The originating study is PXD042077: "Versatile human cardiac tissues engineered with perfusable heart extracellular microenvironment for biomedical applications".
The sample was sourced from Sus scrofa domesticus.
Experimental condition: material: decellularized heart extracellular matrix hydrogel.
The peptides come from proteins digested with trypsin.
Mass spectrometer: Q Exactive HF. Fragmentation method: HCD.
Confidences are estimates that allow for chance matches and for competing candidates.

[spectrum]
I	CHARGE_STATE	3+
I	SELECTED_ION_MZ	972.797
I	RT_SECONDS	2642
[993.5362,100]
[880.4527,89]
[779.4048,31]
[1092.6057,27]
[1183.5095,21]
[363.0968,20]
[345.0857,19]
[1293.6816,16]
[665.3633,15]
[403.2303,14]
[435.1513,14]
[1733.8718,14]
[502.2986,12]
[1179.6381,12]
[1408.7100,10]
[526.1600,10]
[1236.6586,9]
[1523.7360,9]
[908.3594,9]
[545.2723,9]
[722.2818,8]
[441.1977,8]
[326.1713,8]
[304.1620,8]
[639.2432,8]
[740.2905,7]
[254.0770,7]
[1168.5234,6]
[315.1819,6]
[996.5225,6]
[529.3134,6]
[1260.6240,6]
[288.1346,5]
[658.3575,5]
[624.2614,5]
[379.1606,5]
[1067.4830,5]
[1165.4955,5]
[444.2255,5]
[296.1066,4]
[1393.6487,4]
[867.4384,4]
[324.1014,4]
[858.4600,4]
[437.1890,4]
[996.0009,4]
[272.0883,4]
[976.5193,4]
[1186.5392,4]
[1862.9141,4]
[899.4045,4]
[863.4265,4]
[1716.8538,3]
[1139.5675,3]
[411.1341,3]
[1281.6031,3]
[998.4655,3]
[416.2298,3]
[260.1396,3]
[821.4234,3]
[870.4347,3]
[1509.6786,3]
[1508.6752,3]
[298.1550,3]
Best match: DSC[+57.0215]YLTWKEPLDDGGSVITNYVVER - 99%
Chemical formula: C128H194N32O44S
Cleavages seen: 20 of 24
Observed mass: 2915.369 Da
Order not shown by the fragments: D1-C3, P10-L11, E24-R25
Peak identities:
int. TW-CO	260.1396
int. TW	288.1346
int. C[+57.0215]Y-CO	296.1066
y2	304.1620
int. WK	315.1819
int. C[+57.0215]Y	324.1014
int. PLD	326.1713
b3-H2O	345.0857
b3	363.0968
int. TNY	379.1606
y3	403.2303
int. SC[+57.0215]Y	411.1341
int. TWK	416.2298
int. C[+57.0215]YL	437.1890
int. PLDD	441.1977
int. WKE	444.2255
y4	502.2986
b4	526.1600
int. LTWK	529.3134
int. TWKE	545.2723
b5	639.2432
y5	665.3633
b6-H2O	722.2818
b6	740.2905
y6	779.4048
y7-NH3	863.4265
y16^2	867.4384
y7	880.4527
b7-H2O	908.3594
y8-NH3	976.5193
y8	993.5362
y18^2	996.0009
y9	1092.6057
y20^2	1139.5675
b9-H2O	1165.4955
y10	1179.6381
b9	1183.5095
y11	1236.6586
y12	1293.6816
b11	1393.6487
y13	1408.7100
b12	1508.6752
b12 M+1	1509.6786
y14	1523.7360
y16-NH3	1716.8538
y16	1733.8718
y17	1862.9141